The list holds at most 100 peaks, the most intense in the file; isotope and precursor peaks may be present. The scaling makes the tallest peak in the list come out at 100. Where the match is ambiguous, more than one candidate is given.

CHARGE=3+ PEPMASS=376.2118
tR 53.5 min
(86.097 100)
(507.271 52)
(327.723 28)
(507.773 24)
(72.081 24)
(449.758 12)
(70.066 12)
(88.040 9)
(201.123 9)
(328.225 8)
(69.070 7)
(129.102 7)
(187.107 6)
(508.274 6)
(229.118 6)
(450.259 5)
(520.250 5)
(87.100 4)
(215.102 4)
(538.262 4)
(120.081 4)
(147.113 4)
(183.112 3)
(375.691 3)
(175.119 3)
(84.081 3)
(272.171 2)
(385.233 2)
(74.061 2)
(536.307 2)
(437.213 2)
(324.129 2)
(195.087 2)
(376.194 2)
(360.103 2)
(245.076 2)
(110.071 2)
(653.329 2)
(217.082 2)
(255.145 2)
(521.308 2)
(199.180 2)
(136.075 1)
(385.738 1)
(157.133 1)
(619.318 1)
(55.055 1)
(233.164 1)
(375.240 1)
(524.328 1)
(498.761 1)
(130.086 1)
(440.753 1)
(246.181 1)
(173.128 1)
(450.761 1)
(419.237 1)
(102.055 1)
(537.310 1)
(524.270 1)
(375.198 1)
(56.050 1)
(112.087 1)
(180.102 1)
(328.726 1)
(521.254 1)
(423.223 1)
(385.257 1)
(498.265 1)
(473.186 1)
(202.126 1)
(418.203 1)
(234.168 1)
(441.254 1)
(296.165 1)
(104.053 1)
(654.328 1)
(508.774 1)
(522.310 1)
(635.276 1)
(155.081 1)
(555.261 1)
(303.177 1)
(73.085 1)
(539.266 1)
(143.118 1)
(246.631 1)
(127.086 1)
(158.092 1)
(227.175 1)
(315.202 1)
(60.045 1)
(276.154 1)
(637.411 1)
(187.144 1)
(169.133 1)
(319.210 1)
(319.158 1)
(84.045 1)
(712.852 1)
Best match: IDEDLRIPR (confident, 99%)
Mods: none; Elemental formula: C48H83N15O16; Monoisotopic mass: 1125.6142 Da; Cleavages seen: 7 of 8; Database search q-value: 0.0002; Taxon: Cryptococcus neoformans; Order taken from the database: L5-R6
Peak assignments: 86.097 imm L/I, 507.271 y(8) 2+, 327.723 y(5) 2+, 507.773 y(8) 2+ 13C, 449.758 y(7) 2+, 70.066 imm P, 88.040 imm D, 201.123 a(2), 328.225 y(5) 2+ 13C, 508.274 y(8) 2+ 13C2, 229.118 b(2), 450.259 y(7) 2+ 13C, 87.100 imm L/I 13C, 175.119 y(1), 272.171 y(2), 385.233 y(6) 2+, 360.103 internal DED, 245.076 internal DE, 217.082 internal DE-CO, 255.145 y(2)-NH3, 385.738 y(6) 2+ 13C, 524.328 y(4)-NH3, 498.761 y(8)-NH3 2+, 440.753 y(7)-H2O 2+, 450.761 y(7) 2+ 13C2, 102.055 imm E, 112.087 imm R-NH3, 328.726 y(5) 2+ 13C2, 385.257 y(3), 498.265 y(8)-H2O 2+, 473.186 b(4), 202.126 a(2) 13C, 441.254 y(7)-H2O 2+ 13C, 508.774 y(8) 2+ 13C3, 158.092 y(1)-NH3, 637.411 y(5)-NH3, 319.210 y(5)-NH3 2+, 84.045 imm E-H2O

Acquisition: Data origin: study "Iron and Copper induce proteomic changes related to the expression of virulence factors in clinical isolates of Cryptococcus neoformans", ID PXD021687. Species: Cryptococcus neoformans VNI. Experimental condition: strain: clinical isolate 2807 (VNI); material: cytoplasmic protein extract of yeast cells; medium: minimal medium. Enzyme: trypsin. Instrument | Q Exactive HF.